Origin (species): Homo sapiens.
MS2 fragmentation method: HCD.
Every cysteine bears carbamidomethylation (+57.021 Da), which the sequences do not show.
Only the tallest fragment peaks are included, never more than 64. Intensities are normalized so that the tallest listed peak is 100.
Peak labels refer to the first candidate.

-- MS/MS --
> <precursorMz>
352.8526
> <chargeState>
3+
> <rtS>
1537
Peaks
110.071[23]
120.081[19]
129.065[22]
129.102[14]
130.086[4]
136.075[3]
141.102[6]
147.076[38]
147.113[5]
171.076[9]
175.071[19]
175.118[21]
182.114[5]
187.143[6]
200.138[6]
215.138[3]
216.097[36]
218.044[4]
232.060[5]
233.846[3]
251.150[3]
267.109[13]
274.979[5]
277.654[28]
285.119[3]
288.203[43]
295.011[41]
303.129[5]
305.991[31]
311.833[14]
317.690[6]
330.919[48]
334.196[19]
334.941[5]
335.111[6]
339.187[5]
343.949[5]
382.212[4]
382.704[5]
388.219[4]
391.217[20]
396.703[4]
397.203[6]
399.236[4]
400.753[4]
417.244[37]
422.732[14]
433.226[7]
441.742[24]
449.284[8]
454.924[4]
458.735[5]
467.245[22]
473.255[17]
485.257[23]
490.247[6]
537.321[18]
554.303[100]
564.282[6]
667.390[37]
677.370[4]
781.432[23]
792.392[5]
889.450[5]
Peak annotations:
imm. H	110.071
a2	147.076
b2	175.071
y1	175.118
TN internal	216.097
IH internal	251.150
HE internal	267.109
y4 2+	277.654
STN-H2O internal	285.119
y2	288.203
STN internal	303.129
y5 2+	334.196
y6-H2O 2+	382.212
y6-NH3 2+	382.704
y6 2+	391.217
y3-H2O	399.236
y3	417.244
y7-NH3 2+	433.226
y7 2+	441.742
y8 2+	485.257
y4	554.303
y5	667.390
y6	781.432
ID: SSTNIHELR, very high
Elemental formula: C43H73N15O16
Monoisotopic mass: 1055.5360 Da
Precursor mass error: -0.0 ppm
From protein: Patatin-like phospholipase domain-containing protein 2 (PNPLA2, Q96AD5)
Organism: Homo sapiens
Residues whose order the peaks leave open: none